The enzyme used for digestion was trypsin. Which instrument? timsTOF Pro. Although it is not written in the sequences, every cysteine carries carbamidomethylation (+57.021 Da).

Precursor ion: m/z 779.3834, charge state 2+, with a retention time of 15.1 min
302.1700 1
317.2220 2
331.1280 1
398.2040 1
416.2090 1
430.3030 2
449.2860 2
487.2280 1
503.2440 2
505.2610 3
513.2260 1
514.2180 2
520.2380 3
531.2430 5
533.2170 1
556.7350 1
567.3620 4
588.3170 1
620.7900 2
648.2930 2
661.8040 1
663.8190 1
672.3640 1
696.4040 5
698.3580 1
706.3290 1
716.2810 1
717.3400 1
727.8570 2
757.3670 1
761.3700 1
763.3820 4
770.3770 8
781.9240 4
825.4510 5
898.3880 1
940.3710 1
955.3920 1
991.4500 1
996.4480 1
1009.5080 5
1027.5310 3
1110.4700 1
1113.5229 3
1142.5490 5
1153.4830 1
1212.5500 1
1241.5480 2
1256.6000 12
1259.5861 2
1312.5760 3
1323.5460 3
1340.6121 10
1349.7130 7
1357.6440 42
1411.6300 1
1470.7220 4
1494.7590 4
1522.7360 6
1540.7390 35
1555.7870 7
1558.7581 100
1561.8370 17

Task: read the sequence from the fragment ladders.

For the precursor at m/z 779.3834 in charge state 2+, the neutral mass is 1556.752 Da.

With water plus a proton (19.018) as the starting point, the y ladder from the C-terminus reads:
y? 317.2220: +298.2042 = an unresolved gap
y? 430.3030: +113.0810 = L/I
y? 567.3620: +137.0590 = H
y? 696.4040: +129.0420 = E
y? 825.4510: +129.0470 = E
y? 1027.5310: +202.0800 = a gap that may be A + M, or T + T (this step gives no order)
y? 1142.5490: +115.0180 = D
y? 1256.6000: +114.0510 = N
y? 1357.6440: +101.0440 = T
y? 1470.7220: +113.0780 = L/I
Last y ion to whole peptide (MH+): 87.04 = S

b ladder, starting at 1.007 for a proton, read from the N-terminus:
b? 302.1700: +301.1627 = an unresolved gap
b? 416.2090: +114.0390 = N
b? 531.2430: +115.0340 = D
b? 1241.5480: +710.3050 = an unresolved gap
b? 1312.5760: +71.0280 = A
b? 1411.6300: +99.0540 = V
Spacing between the final b ion and MH+ minus water: 128.12 = K

So far the sequence reads SLTND[202.0800]EEHLAVK, with masses in place of the unread parts. L stands for leucine or isoleucine, which have the same mass.

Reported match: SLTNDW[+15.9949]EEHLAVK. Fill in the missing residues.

202.0800: W[+15.9949], 202.074 by calculation
The peptide's calculated mass is 1556.747 Da.

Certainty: strong, 90%
Identified fragments: 317.2220 is y3, 430.3030 is y4, 567.3620 is y5, 696.4040 is y6, 825.4510 is y7, 1027.5310 is y8, 1142.5490 is y9, 1256.6000 is y10, 1357.6440 is y11, 1470.7220 is y12, 302.1700 is b3, 416.2090 is b4, 531.2430 is b5, 1241.5480 is b10, 1312.5760 is b11, 1411.6300 is b12, 706.3290 is b12++, 1009.5080 is y8-H2O, 505.2610 is y8-H2O++, 1340.6121 is y11-NH3, 398.2040 is b4-H2O, 513.2260 is b5-H2O, 514.2180 is b5-NH3, 716.2810 is b6-NH3, 1110.4700 is b9-H2O, 648.2930 is b11-NH3++, 503.2440 is a5, 770.3770 is precursor-H2O++, 331.1280 is int TND